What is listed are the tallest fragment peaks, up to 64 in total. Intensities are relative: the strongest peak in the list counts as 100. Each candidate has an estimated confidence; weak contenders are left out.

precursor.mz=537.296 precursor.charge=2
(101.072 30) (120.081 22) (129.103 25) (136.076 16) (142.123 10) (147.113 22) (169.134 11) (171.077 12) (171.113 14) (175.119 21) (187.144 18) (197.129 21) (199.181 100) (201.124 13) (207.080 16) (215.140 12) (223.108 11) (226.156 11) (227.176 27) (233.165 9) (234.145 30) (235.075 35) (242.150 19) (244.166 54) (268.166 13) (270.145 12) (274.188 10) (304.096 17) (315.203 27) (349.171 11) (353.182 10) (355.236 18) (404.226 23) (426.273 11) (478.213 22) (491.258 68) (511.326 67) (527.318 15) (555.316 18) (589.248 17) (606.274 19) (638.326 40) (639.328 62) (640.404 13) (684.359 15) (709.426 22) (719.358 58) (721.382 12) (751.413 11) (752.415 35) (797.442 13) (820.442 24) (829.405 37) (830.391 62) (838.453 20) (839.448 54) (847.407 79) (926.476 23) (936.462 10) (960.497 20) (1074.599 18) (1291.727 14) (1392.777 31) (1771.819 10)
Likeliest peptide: LLQLQEDSK
Confidence in the match: firm, 99%
Elemental formula: C46H80N12O17
Theoretical neutral mass: 1072.5764 Da
Share of listed intensity explained: 36%
Bonds covered: 8 of 8
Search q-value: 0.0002
From protein: Ubiquitin carboxyl-terminal hydrolase, putative (Tb11.01.4060, Q382V7)
Location: 278-286
Species: Trypanosoma brucei
Neutral mass: 1072.577 Da
Order taken from the database: none
What each peak is:
- a2, 199.181
- y7, 847.407
- y7-NH3, 830.391
- y6, 719.358
- y7-H2O, 829.405
- y2, 234.145
- Q immonium, 101.072
- b2, 227.176
- y1-H2O, 129.103
- y1, 147.113
- y4, 478.213
- y8, 960.497
- y5, 606.274
- b3, 355.236
- y5-NH3, 589.248
- y3, 349.171

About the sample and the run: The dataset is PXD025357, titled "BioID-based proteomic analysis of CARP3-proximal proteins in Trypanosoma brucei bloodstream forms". Sample organism: Trypanosoma brucei. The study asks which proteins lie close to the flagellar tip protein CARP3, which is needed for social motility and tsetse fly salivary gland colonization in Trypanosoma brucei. Recorded for this sample: material: cells; time: bloodstream form. Enzymatic digestion was performed using trypsin. Data acquired on Q Exactive. Fragment peaks have been charge-reduced to 1+ wherever their charge could be determined.